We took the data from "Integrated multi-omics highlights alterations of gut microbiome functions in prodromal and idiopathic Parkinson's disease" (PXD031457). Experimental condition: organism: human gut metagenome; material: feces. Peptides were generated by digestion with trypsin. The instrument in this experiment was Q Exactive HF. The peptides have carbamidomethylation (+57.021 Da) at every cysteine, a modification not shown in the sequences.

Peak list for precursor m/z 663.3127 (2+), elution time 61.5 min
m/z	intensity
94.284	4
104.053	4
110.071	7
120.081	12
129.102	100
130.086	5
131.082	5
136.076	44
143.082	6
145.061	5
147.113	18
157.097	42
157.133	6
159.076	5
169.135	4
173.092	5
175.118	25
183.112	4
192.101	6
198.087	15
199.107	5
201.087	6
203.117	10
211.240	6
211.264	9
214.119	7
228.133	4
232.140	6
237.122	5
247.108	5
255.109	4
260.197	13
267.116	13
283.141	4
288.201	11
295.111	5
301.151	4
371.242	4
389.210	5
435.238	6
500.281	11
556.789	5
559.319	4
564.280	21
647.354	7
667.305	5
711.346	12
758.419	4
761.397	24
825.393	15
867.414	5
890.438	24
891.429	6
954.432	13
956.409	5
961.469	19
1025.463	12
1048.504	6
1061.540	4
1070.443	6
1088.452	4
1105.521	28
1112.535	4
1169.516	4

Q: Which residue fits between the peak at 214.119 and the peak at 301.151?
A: Spacing 87.032 -> serine (S), residue mass 87.032.

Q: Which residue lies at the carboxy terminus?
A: Arginine, i.e. R.

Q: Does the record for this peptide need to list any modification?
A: Yes. To be listed: oxidation on M10.

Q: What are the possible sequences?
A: GVGSAENFEM(ox)LR
Confidence: very strong, 99%
Not ruled out: none

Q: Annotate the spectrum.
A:
| m/z | ion |
|---|---|
| 104.053 | immonium M |
| 120.081 | immonium F |
| 129.102 | a2 |
| 131.082 | internal-SA-CO |
| 145.061 | internal-GS |
| 157.097 | b2 |
| 159.076 | internal-SA |
| 173.092 | internal-AE-CO |
| 175.118 | y1 |
| 201.087 | internal-AE |
| 214.119 | b3 |
| 283.141 | b4-H2O |
| 288.201 | y2 |
| 301.151 | b4 |
| 371.242 | y3-CH4SO |
| 435.238 | y3 |
| 500.281 | y4-CH4SO |
| 564.280 | y4 |
| 647.354 | y5-CH4SO |
| 711.346 | y5 |
| 761.397 | y6-CH4SO |
| 825.393 | y6 |
| 890.438 | y7-CH4SO |
| 954.432 | y7 |
| 961.469 | y8-CH4SO |
| 1025.463 | y8 |
| 1048.504 | y9-CH4SO |
| 1105.521 | y10-CH4SO |
| 1169.516 | y10 |

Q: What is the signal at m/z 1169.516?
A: Peak at m/z 1169.516, assigned y10: the last 10 residues (GSAENFEMLR), charge 1+.

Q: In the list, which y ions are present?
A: y1, y2, y3, y4, y5, y6, y7, y8 and y10.

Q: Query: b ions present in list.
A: b2, b3 and b4.